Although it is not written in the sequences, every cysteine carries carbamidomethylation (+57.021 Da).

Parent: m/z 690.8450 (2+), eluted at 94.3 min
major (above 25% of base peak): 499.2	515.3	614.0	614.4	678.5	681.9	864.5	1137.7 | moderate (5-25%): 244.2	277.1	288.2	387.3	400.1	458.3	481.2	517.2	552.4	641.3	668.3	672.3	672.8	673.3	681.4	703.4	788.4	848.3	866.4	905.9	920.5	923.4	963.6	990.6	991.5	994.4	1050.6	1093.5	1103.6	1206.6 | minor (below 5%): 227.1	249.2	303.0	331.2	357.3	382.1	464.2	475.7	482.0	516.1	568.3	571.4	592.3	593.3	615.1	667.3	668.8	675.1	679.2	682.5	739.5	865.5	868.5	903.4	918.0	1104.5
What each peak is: 288.2 (y2 +LR); 387.3 (y3 +V); 458.3 (y4 +A); 515.3 (y5 +G); 678.5 (y6 +Y); 864.5 (y7 +W); 963.6 (y8 +V); 1050.6 (y9 +S); 1137.7 (y10 +S); 244.2 (b2 +DQ); 331.2 (b3 +S); 517.2 (b5 +SV); 703.4 (b6 +W); 866.4 (b7 +Y); 923.4 (b8 +G); 994.4 (b9 +A); 1093.5 (b10 +V); 1206.6 (b11 +L); 227.1 (b2-NH3); 400.1 (b4-H2O); 499.2 (b5-H2O); 848.3 (b7-H2O); 681.9 (prec-H2O²⁺); 865.5 (y7 iso1)
Best hit: DQSSVWYGAVLR (almost certain, 99%)
Mods: none; Calculated monoisotopic mass: 1379.6834 Da; Explained intensity: 63%; Protein match: Gamma carbonic anhydrase (AB1Y20_008146, A0AB34IU48); Location: 88-99; Precursor neutral mass: 1379.675 Da

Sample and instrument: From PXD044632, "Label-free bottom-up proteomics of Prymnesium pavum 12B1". In terms of species, the sample is from Prymnesium parvum. Recorded for this sample: strain: 12B1; material: lyophilized cell pellet; extract: tryptic peptides (urea/SDS lysate). Cleaved with trypsin. Instrument and fragmentation method: Orbitrap Fusion, CID. Fragment m/z values are accurate only to about 0.5.